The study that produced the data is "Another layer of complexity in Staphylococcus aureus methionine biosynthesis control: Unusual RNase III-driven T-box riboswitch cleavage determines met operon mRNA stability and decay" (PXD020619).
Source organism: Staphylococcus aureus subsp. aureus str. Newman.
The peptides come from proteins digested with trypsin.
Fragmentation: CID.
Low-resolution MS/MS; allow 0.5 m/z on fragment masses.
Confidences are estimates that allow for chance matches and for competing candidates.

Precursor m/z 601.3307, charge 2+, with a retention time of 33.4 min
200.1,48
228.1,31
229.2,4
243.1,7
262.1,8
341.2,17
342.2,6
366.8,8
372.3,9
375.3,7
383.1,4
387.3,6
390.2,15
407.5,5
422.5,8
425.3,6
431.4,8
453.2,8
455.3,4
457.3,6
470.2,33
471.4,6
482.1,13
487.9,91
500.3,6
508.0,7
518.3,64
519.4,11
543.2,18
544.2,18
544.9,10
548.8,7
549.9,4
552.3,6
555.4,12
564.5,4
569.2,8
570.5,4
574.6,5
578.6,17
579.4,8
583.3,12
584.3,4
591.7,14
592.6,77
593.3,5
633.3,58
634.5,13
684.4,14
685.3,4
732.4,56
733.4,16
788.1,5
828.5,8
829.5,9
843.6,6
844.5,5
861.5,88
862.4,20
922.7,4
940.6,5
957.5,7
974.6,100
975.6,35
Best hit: [+57.0215]-GLLEVDKQSR, probability 0.85
Modifications: carbamidomethylation on the N-terminus
Molecular formula: C50H88N16O18
Mass error: +0.5 ppm
Backbone bonds with an ion: 7 of 9
Residues the ladder does not order: G1-L2, S9-R10
Identified fragments:
- y8, 974.6
- y8(2+), 487.9
- y7, 861.5
- p-H2O(2+), 592.6
- y4, 518.3
- y5, 633.3
- y6, 732.4
- a2, 200.1
- y8+i, 975.6
- b4, 470.2
- b2, 228.1
- y7+i, 862.4
- b3, 341.2
- y6+i, 733.4
- y3, 390.2
- b6, 684.4
- y5+i, 634.5
- y4+i, 519.4
- y3-H2O, 372.3
- b5, 569.2
- b4-NH3, 453.2
- y2, 262.1
- y6(2+), 366.8
- y7(2+), 431.4
- y8-NH3, 957.5
- y4-H2O, 500.3
- b4+i, 471.4
- b8, 940.6
- b8-H2O, 922.7
- b6+i, 685.3